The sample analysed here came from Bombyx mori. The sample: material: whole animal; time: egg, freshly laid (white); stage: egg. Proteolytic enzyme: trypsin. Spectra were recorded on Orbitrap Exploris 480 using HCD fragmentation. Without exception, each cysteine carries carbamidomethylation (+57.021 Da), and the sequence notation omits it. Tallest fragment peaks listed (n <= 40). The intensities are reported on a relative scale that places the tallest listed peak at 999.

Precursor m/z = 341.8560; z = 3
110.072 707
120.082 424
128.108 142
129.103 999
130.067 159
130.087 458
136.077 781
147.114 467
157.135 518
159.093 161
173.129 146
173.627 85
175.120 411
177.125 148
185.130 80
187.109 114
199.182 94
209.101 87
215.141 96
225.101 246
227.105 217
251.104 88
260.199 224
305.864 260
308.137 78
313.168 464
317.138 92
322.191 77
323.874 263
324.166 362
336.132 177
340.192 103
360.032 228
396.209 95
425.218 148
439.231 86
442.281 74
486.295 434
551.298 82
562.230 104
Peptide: ALESHPELK
Reliability: firm
PTMs: none
Molecular formula: C45H74N12O15
Monoisotopic mass: 1022.5397 Da
Explained intensity: 41%
Backbone bonds with an ion: 4 of 8
Protein: Ran-GTPase activating protein 1 C-terminal domain-containing protein (A0A8R1WH66)
Residues: 72-80
Species: Bombyx mori
Ion assignments:
110.072 707 imm H
120.082 424 n/a
128.108 142 n/a
129.103 999 y(1)-H2O
130.067 159 n/a
130.087 458 y(1)-NH3
136.077 781 n/a
147.114 467 y(1)
157.135 518 a(2)
159.093 161 n/a
173.129 146 n/a
173.627 85 n/a
175.120 411 n/a
177.125 148 n/a
185.130 80 b(2)
187.109 114 n/a
199.182 94 n/a
209.101 87 n/a
215.141 96 n/a
225.101 246 n/a
227.105 217 n/a
251.104 88 n/a
260.199 224 y(2)
305.864 260 n/a
308.137 78 n/a
313.168 464 n/a
317.138 92 n/a
322.191 77 n/a
323.874 263 n/a
324.166 362 n/a
336.132 177 n/a
340.192 103 int. PEL
360.032 228 n/a
396.209 95 n/a
425.218 148 n/a
439.231 86 b(8)^2
442.281 74 n/a
486.295 434 y(4)
551.298 82 n/a
562.230 104 n/a